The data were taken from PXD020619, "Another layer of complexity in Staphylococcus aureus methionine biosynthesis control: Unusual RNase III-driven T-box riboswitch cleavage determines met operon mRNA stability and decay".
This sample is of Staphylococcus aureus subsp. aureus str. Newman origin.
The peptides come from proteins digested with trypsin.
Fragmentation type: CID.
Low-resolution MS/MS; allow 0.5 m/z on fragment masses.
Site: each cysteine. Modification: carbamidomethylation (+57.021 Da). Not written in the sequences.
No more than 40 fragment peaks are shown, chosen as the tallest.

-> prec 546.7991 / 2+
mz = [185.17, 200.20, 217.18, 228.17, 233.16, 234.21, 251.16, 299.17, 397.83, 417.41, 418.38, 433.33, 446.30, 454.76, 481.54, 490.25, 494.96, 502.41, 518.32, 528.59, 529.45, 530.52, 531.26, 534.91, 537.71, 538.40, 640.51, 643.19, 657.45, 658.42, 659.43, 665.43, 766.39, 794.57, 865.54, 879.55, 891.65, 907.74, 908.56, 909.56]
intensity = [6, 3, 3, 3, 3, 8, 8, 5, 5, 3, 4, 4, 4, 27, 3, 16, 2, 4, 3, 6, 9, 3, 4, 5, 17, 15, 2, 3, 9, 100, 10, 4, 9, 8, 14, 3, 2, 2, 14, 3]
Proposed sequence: LANK[Label:13C(6)15N(2)]PNFDR[Label:13C(6)15N(4)]
Probability correct: 98%
Formula: C35[13C]12H75N9[15N]6O14
Calculated monoisotopic mass: 1091.5843 Da
Mass error: -0.6 ppm
Intensity explained: 57%
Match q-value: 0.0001
Source protein: 2,3-bisphosphoglycerate-independent phosphoglycerate mutase (gpmI, P64269)
Position in protein: 27-35
Taxon: Staphylococcus aureus
Neutral mass: 1091.584 Da
Fragment annotation:
658.42 → y5
454.76 → y7 2+ or b8 2+
537.71 → prec-H2O 2+
490.25 → y8 2+
908.56 → y7 or b8
659.43 → y5 13C
794.57 → y6
299.17 → b3
418.38 → b4-NH3
417.41 → b4-H2O